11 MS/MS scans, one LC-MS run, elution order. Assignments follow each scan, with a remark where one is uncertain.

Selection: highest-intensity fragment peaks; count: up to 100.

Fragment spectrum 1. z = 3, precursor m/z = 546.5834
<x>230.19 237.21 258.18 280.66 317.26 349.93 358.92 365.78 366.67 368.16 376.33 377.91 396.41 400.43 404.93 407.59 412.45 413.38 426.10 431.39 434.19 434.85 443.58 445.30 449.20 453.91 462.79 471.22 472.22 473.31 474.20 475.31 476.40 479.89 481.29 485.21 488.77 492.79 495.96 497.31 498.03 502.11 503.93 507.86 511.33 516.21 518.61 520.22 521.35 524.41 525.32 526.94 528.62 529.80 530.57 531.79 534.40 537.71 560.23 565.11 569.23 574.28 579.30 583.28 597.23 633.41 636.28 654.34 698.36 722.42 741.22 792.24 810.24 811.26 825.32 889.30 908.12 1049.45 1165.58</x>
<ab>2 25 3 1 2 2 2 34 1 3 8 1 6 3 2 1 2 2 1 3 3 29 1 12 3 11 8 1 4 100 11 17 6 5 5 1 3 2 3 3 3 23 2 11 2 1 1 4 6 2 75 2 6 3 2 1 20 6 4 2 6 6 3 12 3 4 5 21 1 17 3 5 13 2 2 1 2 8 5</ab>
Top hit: [+229.1629]-S[+79.9663]LSGSS[+79.9663]PC[+57.0215]PK[+229.1629] (0.85) / [+229.1629]-SLS[+79.9663]GSS[+79.9663]PC[+57.0215]PK[+229.1629] (0.10)
Same sequence; the site is what is uncertain.
PTMs: a TMT 6/10/11-plex tag on the N-terminus, phosphorylation on S1, phosphorylation on S6, carbamidomethylation on C8 and a TMT 6/10/11-plex tag on K10; Error: -3.4 ppm; Bonds covered: 7 of 9; Protein match: Serine/arginine repetitive matrix protein 2 (SRRM2, Q9UQ35); Residues: 778-787; Order taken from the database: S1-S3
Peak annotations (first sequence):
237.21	y2++
365.78	y4++
376.33	y1
400.43	y5-H3PO4++
412.45	b2-H3PO4
449.20	y5++
472.22	y7-H3PO4++
473.31	y2
474.20	y2 M+1
492.79	y6++
521.35	y7++
534.40	b8-H3PO4++
569.23	a3
579.30	b3-H2O
597.23	b3
633.41	y3
636.28	b4-H2O
654.34	b4
741.22	b5
810.24	b6-H3PO4
811.26	b6-H3PO4 M+1
1165.58	b8

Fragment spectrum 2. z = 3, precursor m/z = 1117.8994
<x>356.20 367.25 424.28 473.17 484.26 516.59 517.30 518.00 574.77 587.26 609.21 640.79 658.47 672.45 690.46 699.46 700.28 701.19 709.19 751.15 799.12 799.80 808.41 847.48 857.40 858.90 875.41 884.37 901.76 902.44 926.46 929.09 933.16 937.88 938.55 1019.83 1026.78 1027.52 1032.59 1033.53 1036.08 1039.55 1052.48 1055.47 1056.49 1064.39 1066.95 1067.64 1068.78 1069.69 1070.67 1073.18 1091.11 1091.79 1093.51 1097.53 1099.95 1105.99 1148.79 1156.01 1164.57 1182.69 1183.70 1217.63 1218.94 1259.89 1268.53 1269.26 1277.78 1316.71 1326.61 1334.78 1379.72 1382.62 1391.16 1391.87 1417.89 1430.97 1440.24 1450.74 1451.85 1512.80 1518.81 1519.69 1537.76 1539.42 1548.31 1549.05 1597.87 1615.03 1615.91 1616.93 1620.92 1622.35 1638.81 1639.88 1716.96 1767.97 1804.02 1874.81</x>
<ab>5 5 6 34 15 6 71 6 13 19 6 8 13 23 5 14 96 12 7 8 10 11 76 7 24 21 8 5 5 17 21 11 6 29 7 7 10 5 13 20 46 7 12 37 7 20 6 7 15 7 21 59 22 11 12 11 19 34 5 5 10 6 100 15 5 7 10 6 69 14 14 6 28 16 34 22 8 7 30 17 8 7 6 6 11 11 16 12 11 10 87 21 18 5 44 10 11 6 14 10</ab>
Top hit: [+229.1629]-AGDNIPEEQPVASTPTTVS[+79.9663]DGENK[+229.1629]K[+229.1629] (0.65) / [+229.1629]-AGDNIPEEQPVASTPTT[+79.9663]VSDGENK[+229.1629]K[+229.1629] (0.25) / [+229.1629]-AGDNIPEEQPVASTPT[+79.9663]TVSDGENK[+229.1629]K[+229.1629] (0.10)
Same sequence; the site is what is uncertain.
Protein match: Thioredoxin-related transmembrane protein 2 (TMX2, Q9Y320); Residues: 270-294
Peak annotations (first sequence):
367.25	y2++
424.28	y3++
473.17	b3
517.30	y5++
574.77	y6++
587.26	b4
609.21	y7-H3PO4++
658.47	y7++ or y14+++
672.45	a5
700.28	b5
701.19	b5 M+1
808.41	y11-H3PO4++
847.48	y3
857.40	y11++
902.44	y13-H3PO4++
926.46	b7
1033.53	y5
1036.08	y16-H3PO4++ or y15++
1055.47	b8
1056.49	b8 M+1
1093.51	b19-H2O++
1148.79	y6
1164.57	y18-H3PO4++
1183.70	b9
1217.63	y7-H3PO4
1269.26	y19-H2O++
1277.78	y20-H3PO4++ or y19++
1316.71	y8-H3PO4
1326.61	y20++
1379.72	b11
1391.16	y22-H3PO4++
1417.89	y9-H3PO4
1450.74	b12
1451.85	b12 M+1
1518.81	y10-H3PO4
1519.69	b13-H2O
1537.76	b13
1615.91	y11-H3PO4
1638.81	b14
1639.88	b14 M+1
1716.96	y12-H3PO4
1804.02	y13-H3PO4

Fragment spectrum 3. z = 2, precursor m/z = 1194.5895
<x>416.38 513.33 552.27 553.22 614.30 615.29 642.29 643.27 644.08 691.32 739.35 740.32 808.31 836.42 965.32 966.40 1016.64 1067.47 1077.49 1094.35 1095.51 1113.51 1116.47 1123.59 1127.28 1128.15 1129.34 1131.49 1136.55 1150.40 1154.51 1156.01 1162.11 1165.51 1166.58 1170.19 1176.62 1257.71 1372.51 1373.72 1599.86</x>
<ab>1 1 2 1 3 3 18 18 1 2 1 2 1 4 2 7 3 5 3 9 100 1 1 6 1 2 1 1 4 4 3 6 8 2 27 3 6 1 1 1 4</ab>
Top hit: [+229.1629]-QYTS[+79.9663]PEEIDAQLQAEK[+229.1629] (0.80) / [+229.1629]-QYT[+79.9663]SPEEIDAQLQAEK[+229.1629] (0.10)
Same sequence; the site is what is uncertain.
Protein match: 28 kDa heat- and acid-stable phosphoprotein (PDAP1, Q13442); Residues: 16-31
Peak annotations (first sequence):
691.32	b4-H3PO4
1016.64	y7
1599.86	y12

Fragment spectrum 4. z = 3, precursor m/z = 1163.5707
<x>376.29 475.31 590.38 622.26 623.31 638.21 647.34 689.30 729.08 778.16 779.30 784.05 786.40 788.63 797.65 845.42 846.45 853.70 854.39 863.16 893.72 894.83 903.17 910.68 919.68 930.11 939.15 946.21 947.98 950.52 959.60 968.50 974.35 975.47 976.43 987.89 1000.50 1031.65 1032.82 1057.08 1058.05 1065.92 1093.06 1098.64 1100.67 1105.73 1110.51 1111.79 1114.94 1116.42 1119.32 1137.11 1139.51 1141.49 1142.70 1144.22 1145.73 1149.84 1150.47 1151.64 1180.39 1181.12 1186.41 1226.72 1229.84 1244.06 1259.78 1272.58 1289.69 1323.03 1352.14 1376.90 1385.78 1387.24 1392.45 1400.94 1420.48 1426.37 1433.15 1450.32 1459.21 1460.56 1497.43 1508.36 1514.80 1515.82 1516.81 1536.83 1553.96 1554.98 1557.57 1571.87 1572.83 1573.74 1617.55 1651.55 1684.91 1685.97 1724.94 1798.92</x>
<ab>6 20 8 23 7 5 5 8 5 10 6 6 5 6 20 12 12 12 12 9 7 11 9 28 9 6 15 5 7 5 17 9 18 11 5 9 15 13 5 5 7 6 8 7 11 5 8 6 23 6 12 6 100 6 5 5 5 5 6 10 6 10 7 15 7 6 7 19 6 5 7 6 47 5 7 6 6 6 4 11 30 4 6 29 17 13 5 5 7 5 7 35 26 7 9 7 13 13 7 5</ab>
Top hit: [+229.1629]-EGHS[+79.9663]PEGSTVTYHLLGPQEEGEGVVDVK[+229.1629] (0.60) / [+229.1629]-EGHSPEGS[+79.9663]TVTYHLLGPQEEGEGVVDVK[+229.1629] (0.20) / [+229.1629]-EGHSPEGST[+79.9663]VTYHLLGPQEEGEGVVDVK[+229.1629] (0.10) / [+229.1629]-EGHSPEGSTVT[+79.9663]YHLLGPQEEGEGVVDVK[+229.1629] (0.05)
Same sequence; the site is what is uncertain.
Protein match: Peroxisomal membrane protein PEX14 (PEX14, O75381); Residues: 279-306
Peak annotations (first sequence):
376.29	y1
475.31	y2
590.38	y3
622.26	b4-H3PO4
623.31	b4-H3PO4 M+1
647.34	b11-H3PO4++
689.30	y4
729.08	b12-H3PO4++
778.16	b12++
786.40	y13++
788.63	y5
797.65	b13-H3PO4++
845.42	y6
854.39	b14-H3PO4++
903.17	b14++
910.68	b15-H3PO4++
939.15	b16-H3PO4++
959.60	b15++
968.50	y16++
974.35	y7
975.47	y7 M+1
987.89	b16++ or b17-H3PO4++
1031.65	y8
1032.82	y8 M+1
1149.84	y19++
1229.84	b20++
1289.69	y10
1450.32	b25++
1514.80	y12
1515.82	y12 M+1
1571.87	y13
1572.83	y13 M+1
1684.91	y14
1685.97	y14 M+1

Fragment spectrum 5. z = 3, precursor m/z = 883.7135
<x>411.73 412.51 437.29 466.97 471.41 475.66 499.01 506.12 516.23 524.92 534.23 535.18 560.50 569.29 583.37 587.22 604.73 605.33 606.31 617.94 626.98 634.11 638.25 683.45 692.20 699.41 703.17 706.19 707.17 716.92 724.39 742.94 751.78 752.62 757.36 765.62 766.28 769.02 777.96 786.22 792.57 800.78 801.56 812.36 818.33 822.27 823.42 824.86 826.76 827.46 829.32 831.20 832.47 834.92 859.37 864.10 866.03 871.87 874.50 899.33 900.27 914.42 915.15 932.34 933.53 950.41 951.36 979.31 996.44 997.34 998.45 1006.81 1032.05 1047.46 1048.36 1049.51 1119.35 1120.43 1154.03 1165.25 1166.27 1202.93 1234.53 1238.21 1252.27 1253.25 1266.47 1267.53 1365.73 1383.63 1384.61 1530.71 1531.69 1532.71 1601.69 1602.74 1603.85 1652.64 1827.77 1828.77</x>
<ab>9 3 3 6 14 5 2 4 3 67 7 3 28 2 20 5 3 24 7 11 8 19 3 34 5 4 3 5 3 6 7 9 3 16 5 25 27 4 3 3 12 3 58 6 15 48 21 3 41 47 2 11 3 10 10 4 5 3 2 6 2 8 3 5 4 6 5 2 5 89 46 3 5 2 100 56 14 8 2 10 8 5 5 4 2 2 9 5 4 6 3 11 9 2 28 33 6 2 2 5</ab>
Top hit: [+229.1629]-SAMDS[+79.9663]PVPASMFAPEPSS[+79.9663]PGAAR (0.90)
PTMs: a TMT 6/10/11-plex tag on the N-terminus, phosphorylation on S5 and phosphorylation on S18; Error: -2.6 ppm; Bonds covered: 9 of 22; Protein match: GTP-binding protein 1 (GTPBP1, O00178); Residues: 8-30; Order taken from the database: S1-V7, P8-A9, P14-E15, P16-S17, P19-R23
Peak annotations:
411.73	y8++
471.41	y5
475.66	y10-H3PO4++
524.92	y10++
560.50	y11++
583.37	b9++
634.11	b4 or y12++
638.25	y6
683.45	b11-H2O++
692.20	b11++
699.41	y13++
703.17	b5-H3PO4
716.92	b12-H3PO4++
724.39	y8-H3PO4
742.94	y14++
752.62	b13-H3PO4++
766.28	b12++
777.96	y16-H3PO4++
792.57	b13-H2O++
800.78	b14-H3PO4++
801.56	b13++
818.33	y16-NH3++ or y16-H2O++
822.27	y8
823.42	y8 M+1
826.76	y16++
899.33	b7-H3PO4
900.27	b7-H3PO4 M+1
914.42	b15++
950.41	y10-H3PO4
979.31	b7-H2O
996.44	b8-H3PO4
997.34	b7
998.45	b7 M+1
1048.36	y10
1049.51	y10 M+1
1119.35	y11
1120.43	y11 M+1
1165.25	b9
1166.27	b9 M+1
1234.53	b10-H2O
1266.47	y12
1267.53	y12 M+1
1383.63	b11
1384.61	b11 M+1
1530.71	b12
1531.69	b12 M+1
1601.69	b13
1602.74	b13 M+1
1652.64	y16
1827.77	b15

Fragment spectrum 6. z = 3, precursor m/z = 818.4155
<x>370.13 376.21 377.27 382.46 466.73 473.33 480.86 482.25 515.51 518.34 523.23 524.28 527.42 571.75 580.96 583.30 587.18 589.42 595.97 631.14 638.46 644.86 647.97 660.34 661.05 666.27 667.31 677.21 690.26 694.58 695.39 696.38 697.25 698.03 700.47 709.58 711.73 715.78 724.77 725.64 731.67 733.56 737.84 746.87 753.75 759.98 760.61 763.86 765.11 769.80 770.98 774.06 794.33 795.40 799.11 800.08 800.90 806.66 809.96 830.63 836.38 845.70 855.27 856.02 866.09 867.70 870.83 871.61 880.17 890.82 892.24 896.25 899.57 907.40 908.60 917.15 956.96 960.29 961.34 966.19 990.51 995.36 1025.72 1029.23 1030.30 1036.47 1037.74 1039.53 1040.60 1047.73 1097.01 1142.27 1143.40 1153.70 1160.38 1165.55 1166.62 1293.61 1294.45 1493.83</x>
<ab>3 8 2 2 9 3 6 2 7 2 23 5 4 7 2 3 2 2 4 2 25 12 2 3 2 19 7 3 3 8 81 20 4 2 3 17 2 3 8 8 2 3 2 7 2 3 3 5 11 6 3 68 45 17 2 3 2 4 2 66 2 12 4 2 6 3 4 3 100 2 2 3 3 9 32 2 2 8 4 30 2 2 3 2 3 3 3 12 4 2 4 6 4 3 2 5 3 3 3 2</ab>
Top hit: [+229.1629]-ESHT[+79.9663]PVSIQEEIVGDFK[+229.1629] (0.70) / [+229.1629]-ES[+79.9663]HTPVSIQEEIVGDFK[+229.1629] (0.30)
Same sequence; the site is what is uncertain.
Protein match: Nucleosome-remodeling factor subunit BPTF (BPTF, Q12830); Residues: 736-752
Peak annotations (first sequence):
376.21	y1
377.27	y1 M+1
523.23	y2
638.46	y9-H2O++ or y3
644.86	b9++
660.34	b10-H3PO4++
666.27	b4-H3PO4
667.31	b4-H3PO4 M+1
695.39	y4
696.38	y4 M+1
709.58	b10++
724.77	b11-H3PO4++
765.11	b11-H2O++ or b11-NH3++
774.06	b11++
794.33	y5
795.40	y5 M+1
830.63	b12++
845.70	y13++
880.17	b13++
907.40	y6
908.60	b14++
960.29	b6
961.34	b6 M+1
966.19	b15++
990.51	b16-H3PO4++
1036.47	y7
1039.53	b16++
1160.38	b8
1165.55	y8
1166.62	y8 M+1
1293.61	y9
1493.83	y11

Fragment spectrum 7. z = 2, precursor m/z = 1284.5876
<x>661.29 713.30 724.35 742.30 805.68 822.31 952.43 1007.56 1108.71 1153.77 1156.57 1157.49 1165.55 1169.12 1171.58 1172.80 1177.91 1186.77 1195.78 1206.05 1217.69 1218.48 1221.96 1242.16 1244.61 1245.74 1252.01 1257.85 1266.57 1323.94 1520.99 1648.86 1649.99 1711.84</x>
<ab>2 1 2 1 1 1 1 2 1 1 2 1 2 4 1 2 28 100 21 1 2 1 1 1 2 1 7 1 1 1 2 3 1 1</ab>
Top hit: [+229.1629]-ELS[+79.9663]NS[+79.9663]PLRENSFGSPLEFR (0.35) / [+229.1629]-ELSNS[+79.9663]PLRENS[+79.9663]FGSPLEFR (0.20) / [+229.1629]-ELSNS[+79.9663]PLRENSFGS[+79.9663]PLEFR (0.20) / [+229.1629]-ELS[+79.9663]NSPLRENS[+79.9663]FGSPLEFR (0.10)
Same sequence; the site is what is uncertain.
Protein match: Serine/arginine repetitive matrix protein 2 (SRRM2, Q9UQ35); Residues: 1316-1334
Peak annotations (first sequence):
822.31	b5-H3PO4
1648.86	y14
1649.99	y14 M+1

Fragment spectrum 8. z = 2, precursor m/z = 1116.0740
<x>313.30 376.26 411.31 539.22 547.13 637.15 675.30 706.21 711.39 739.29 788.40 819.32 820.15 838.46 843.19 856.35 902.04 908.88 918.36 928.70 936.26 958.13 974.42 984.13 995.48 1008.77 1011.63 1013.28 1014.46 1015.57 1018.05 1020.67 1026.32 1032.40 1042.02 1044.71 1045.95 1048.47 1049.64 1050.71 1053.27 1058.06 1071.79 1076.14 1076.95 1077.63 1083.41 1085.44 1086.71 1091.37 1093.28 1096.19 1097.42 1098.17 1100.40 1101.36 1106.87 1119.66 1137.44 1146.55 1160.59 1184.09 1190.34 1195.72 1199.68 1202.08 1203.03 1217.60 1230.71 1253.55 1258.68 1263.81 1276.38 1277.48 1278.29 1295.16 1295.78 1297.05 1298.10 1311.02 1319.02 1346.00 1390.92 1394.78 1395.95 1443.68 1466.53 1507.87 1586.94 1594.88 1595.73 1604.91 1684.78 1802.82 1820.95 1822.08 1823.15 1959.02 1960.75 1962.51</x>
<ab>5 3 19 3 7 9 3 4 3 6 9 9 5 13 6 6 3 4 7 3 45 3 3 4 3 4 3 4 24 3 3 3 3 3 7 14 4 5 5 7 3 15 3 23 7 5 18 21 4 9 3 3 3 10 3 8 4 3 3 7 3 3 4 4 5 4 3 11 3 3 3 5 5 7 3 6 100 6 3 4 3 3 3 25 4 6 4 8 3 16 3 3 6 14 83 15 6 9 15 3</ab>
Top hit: [+229.1629]-T[+79.9663]PESIVPIAPELQPSTSR (0.99)
PTMs: a TMT 6/10/11-plex tag on the N-terminus and phosphorylation on T1; Error: -5.1 ppm; Bonds covered: 10 of 17; Protein match: Mediator of DNA damage checkpoint protein 1 (MDC1, Q14676); Residues: 1567-1584; Order taken from the database: P2-E3, P7-I8, P10-E11, P14-R18
Peak annotations:
411.31	b1
539.22	b3-H3PO4
547.13	y5
637.15	b3
675.30	y6
706.21	b4-H2O
739.29	b5-H3PO4
788.40	y7
819.32	b5-H2O
820.15	b5-H2O M+1
838.46	b6-H3PO4
918.36	b6-H2O
936.26	b6
1014.46	y9
1048.47	b8-H3PO4
1085.44	y10
1119.66	b9-H3PO4
1146.55	b8
1199.68	b9-H2O
1217.60	b9
1295.78	y12
1394.78	y13
1395.95	y13 M+1
1443.68	b11
1507.87	y14
1586.94	b13-H3PO4
1594.88	y15
1595.73	y15 M+1
1684.78	b13
1820.95	y17
1822.08	y17 M+1
1959.02	b17-H3PO4

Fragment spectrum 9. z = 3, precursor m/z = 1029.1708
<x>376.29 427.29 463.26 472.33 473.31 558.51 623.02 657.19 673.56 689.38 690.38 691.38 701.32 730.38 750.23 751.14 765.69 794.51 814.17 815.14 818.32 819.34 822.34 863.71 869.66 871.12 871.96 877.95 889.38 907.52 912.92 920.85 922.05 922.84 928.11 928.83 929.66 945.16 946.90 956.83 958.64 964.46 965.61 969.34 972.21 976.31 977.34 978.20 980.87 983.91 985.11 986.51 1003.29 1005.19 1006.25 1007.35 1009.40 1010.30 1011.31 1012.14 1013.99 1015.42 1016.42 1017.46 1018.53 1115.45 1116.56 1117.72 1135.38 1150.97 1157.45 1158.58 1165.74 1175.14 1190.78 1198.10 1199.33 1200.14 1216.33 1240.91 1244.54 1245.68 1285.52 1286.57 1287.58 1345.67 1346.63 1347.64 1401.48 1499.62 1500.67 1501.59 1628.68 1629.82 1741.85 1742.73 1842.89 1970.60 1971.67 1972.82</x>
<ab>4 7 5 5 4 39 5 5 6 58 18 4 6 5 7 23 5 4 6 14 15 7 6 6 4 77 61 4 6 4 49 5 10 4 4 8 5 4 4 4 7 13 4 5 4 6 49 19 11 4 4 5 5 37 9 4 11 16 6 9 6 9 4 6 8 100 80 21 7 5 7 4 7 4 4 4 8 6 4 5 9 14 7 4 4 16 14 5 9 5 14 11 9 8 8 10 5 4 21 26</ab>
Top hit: [+229.1629]-QGSS[+79.9663]LNLFEDVQITEPEAEPESK[+229.1629] (0.60) / [+229.1629]-QGS[+79.9663]SLNLFEDVQITEPEAEPESK[+229.1629] (0.40)
Same sequence; the site is what is uncertain.
Protein match: Rab11 family-interacting protein 1 (RAB11FIP1, Q6WKZ4); Residues: 498-520
Peak annotations (first sequence):
376.29	y1
463.26	y2
558.51	y8++
689.38	y4
690.38	y4 M+1
701.32	b11-H3PO4++
750.23	b11++
818.32	y5
819.34	y5 M+1
871.12	b13++
889.38	y6
912.92	b14-H2O++ or b14-NH3++
977.34	b15-H2O++
1009.40	b7
1018.53	y7
1115.45	y8
1116.56	y8 M+1
1199.33	b19++
1244.54	y9
1285.52	b9
1286.57	b9 M+1
1345.67	y10
1346.63	y10 M+1
1499.62	b11

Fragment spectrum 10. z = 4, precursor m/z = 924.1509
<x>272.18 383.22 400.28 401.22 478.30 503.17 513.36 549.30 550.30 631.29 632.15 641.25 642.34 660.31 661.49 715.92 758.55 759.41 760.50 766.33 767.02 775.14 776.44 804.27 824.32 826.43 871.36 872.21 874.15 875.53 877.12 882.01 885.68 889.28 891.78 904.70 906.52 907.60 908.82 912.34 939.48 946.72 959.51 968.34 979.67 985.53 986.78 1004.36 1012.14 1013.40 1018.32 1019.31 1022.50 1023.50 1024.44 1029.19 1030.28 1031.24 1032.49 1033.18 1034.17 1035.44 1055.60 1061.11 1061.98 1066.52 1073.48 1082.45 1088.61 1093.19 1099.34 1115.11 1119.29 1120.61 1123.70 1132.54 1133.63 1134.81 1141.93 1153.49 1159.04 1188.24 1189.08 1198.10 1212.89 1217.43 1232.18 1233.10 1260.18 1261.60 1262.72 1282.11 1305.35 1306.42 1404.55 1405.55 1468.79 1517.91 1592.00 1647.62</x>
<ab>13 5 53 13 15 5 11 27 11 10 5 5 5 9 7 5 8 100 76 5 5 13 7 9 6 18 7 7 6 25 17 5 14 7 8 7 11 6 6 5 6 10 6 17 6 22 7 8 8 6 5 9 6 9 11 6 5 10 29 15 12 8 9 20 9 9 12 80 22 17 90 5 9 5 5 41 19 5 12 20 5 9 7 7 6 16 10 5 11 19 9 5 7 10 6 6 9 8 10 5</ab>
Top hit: [+229.1629]-TFAPLPEFEQEEDDGEVTEDS[+79.9663]DEDFIQPR (0.75) / [+229.1629]-TFAPLPEFEQEEDDGEVT[+79.9663]EDSDEDFIQPR (0.25)
Same sequence; the site is what is uncertain.
Protein match: E3 ubiquitin-protein ligase TRIM33 (TRIM33, Q9UPN9); Residues: 1085-1113
Peak annotations (first sequence):
272.18	y2
383.22	y3-NH3
400.28	y3
401.22	y3 M+1
478.30	b2
513.36	y4
549.30	b3
550.30	b3 M+1
631.29	b9++
660.31	y5
715.92	y11++
759.41	b5
766.33	y12++
767.02	y13-H3PO4++
871.36	y14-H2O++
908.82	y15++
939.48	b14++
985.53	b7
1019.31	y8
1023.50	b16-H2O++
1032.49	b16++
1082.45	b17++
1088.61	y18++
1123.70	b18-H2O++
1132.54	b18++ or b8
1188.24	b19-H2O++
1217.43	y20++
1261.60	b9
1262.72	b9 M+1
1468.79	b24-H3PO4++
1517.91	b24++

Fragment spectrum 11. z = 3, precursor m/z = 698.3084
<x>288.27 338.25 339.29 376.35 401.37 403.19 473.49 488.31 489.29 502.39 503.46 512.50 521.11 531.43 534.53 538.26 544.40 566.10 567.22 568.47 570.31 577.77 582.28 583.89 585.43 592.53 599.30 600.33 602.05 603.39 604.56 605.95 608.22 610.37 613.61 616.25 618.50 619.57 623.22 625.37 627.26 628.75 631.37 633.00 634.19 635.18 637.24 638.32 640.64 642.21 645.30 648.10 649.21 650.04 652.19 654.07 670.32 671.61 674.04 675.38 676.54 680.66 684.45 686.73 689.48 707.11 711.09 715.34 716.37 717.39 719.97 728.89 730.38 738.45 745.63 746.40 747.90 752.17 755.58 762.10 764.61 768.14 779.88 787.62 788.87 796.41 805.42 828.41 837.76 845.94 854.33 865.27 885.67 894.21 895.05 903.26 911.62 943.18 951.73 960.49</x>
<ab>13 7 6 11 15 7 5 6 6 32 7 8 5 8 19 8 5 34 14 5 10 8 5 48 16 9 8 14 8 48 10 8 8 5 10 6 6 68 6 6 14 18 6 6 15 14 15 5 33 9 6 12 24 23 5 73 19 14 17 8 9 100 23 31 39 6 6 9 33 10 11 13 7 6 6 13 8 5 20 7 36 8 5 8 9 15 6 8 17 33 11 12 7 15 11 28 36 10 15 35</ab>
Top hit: [+42.0106]-MDNYADLS[+79.9663]DTELTTLLR (0.90) / [+42.0106]-MDNYADLSDT[+79.9663]ELTTLLR (0.10)
Same sequence; the site is what is uncertain.
PTMs: acetylation on the N-terminus and phosphorylation on S8; Error: -1.8 ppm; Bonds covered: 11 of 16; Protein match: Emerin (EMD, P50402); Residues: 1-17; Order taken from the database: M1-N3, D9-E11, L16-R17
Peak annotations (first sequence):
288.27	y2
401.37	y3
403.19	b3
502.39	y4
503.46	y4 M+1
531.43	y9++
566.10	b4 or y10-H3PO4++
585.43	y5-H2O
603.39	y5
604.56	y5 M+1
637.24	b5
638.32	b5 M+1
671.61	y11++
689.48	b11++
716.37	y6
717.39	y6 M+1
728.89	y12++
752.17	b6
764.61	y13++
796.41	b13++
845.94	y14++
865.27	b7
903.26	y15++ or b15++

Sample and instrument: This sample is of Homo sapiens origin. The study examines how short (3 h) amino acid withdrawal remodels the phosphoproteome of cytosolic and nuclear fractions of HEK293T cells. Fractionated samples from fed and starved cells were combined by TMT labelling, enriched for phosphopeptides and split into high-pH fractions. Sample conditions: strain: HEK293T; material: cells; extract: phosphopeptide enrichment (Fe-NTA); fraction: 4. Protein digestion was performed with trypsin. Tandem mass spectra were obtained on Orbitrap Fusion Lumos by means of CID fragmentation. MS2 resolution: low (0.5 m/z tolerance).